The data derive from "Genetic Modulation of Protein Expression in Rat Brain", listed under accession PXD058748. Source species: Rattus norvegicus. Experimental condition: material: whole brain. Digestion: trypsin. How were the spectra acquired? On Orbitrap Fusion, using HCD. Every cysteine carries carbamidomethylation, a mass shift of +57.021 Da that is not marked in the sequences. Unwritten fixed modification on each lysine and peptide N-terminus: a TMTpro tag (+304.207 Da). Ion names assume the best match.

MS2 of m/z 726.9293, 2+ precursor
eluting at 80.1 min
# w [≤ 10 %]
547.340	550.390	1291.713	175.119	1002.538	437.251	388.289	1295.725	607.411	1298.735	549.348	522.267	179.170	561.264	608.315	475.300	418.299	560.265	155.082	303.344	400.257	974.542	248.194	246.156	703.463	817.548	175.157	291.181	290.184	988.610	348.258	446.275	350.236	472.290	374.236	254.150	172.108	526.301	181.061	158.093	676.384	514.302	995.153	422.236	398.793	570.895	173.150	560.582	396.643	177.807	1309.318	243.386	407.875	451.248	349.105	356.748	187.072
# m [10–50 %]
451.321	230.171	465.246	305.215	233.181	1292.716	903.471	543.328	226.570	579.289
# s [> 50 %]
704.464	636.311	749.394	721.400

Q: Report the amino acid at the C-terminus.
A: That is lysine (K).

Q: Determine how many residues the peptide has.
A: Residues: 9.

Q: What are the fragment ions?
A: 451.321 y1 +K, 550.390 y2 +V, 607.411 y3 +G, 704.464 y4 +P, 817.548 y5 +L, 988.610 y8 +GGG, 465.246 b1 +C, 522.267 b2 +G, 579.289 b3 +G, 636.311 b4 +G, 749.394 b5 +L, 903.471 b7 +PG, 1002.538 b8 +V, 437.251 a1, 608.315 a4, 721.400 a5, 974.542 a8, 155.082 int PG, 254.150 int PGV, 305.215 tag ion

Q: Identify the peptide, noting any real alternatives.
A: CGGGLPGVK (confidence 99%)

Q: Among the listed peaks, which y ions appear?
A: y1, y2, y3, y4, y5 and y8.